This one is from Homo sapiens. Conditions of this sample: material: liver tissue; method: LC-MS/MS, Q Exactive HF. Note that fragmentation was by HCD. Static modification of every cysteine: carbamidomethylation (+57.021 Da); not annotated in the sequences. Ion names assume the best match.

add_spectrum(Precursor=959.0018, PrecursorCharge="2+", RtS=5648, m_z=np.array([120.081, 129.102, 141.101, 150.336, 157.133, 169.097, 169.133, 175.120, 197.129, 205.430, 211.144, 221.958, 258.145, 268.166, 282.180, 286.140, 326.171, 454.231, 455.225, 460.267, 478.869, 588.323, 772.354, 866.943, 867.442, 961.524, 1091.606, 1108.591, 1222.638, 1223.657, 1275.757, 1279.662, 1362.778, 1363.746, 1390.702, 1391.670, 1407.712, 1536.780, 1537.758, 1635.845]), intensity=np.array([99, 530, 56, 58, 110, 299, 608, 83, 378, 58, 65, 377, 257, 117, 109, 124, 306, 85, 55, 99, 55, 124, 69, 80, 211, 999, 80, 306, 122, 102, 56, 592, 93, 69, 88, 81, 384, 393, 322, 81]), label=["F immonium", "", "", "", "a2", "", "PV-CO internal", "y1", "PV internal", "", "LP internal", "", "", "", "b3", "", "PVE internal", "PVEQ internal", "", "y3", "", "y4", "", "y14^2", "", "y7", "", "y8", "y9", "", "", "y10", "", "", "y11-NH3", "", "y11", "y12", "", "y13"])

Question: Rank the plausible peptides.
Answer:
- ALPVEQGNFPYLQWVR (prob. 99%)

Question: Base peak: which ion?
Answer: m/z 961.524 is due to y7, that is, the last 7 residues (PYLQWVR), charge 1+.

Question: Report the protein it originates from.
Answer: Protein CutA (CUTA, O60888), residues 150 to 165.

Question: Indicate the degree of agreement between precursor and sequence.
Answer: The error is -2.8 ppm relative to the theoretical m/z of 959.0045.

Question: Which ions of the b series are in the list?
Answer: b3.